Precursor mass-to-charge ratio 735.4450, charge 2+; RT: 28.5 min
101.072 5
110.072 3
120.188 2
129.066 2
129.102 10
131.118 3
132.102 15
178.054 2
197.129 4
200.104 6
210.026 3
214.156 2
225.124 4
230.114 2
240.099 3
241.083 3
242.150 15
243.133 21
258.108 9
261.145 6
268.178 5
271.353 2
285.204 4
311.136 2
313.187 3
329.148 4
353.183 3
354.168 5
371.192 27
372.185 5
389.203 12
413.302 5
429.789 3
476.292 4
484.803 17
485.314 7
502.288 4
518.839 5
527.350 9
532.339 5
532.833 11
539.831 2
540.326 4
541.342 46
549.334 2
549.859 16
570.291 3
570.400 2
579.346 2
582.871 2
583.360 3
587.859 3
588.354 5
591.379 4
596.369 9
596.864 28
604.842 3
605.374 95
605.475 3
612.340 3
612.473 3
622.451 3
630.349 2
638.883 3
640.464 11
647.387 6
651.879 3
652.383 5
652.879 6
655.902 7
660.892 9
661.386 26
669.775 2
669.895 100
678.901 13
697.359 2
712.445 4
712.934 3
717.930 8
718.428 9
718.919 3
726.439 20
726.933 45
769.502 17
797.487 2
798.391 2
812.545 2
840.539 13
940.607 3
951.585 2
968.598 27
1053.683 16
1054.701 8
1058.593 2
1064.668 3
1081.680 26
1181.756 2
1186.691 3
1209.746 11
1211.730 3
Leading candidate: KRKKVEAQLQEL (0.99)
Mods: none
Molecular formula: C64H116N20O19
Bonds covered: 9 of 11
From protein: Myosin-9 (MYH9, P35579)
Organism: Homo sapiens
Cleavage: one end was not made by the enzyme
Peak identities: immonium Q (101.072); y1+ (132.102); int(AQ) (200.104); int(QL-CO) (214.156); int(QE-CO) (230.114); int(QE-H2O) (240.099); int(QL) (242.150); y2-H2O+ (243.133); int(QE) (258.108); y2+ (261.145); b2-NH3+ (268.178); b2+ (285.204); int(EAQ-H2O) (311.136); int(AQL) (313.187); int(EAQ) (329.148); y3-H2O+ (371.192); y3+ (389.203); b3+ (413.302); b8-NH3++ (476.292); b8++ (484.803); y4+ (502.288); b9-H2O++ (532.339); b9-NH3++ (532.833); b9++ (541.342); b10-H2O++ (596.369); b10-NH3++ (596.864); b10++ (605.374); y5-H2O+ (612.340); b5-H2O+ (622.451); y5+ (630.349); b5+ (640.464); b11-H2O++ (660.892); b11-NH3++ (661.386); b11++ (669.895); precursor-H2O++ (726.439); precursor-NH3++ (726.933); b6+ (769.502); a7+ (812.545); b7+ (840.539); a8+ (940.607); b8-NH3+ (951.585); b8+ (968.598); a9+ (1053.683); b9-NH3+ (1064.668); b9+ (1081.680); b10+ (1209.746)

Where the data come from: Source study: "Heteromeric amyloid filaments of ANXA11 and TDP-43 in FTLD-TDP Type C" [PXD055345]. Species: Homo sapiens. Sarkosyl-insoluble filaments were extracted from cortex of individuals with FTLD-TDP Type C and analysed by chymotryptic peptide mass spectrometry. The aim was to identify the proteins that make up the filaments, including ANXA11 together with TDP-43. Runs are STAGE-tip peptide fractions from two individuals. The proteins were cleaved with chymotrypsin. The fragmentation method was HCD, and the measurements were made on Q Exactive Plus.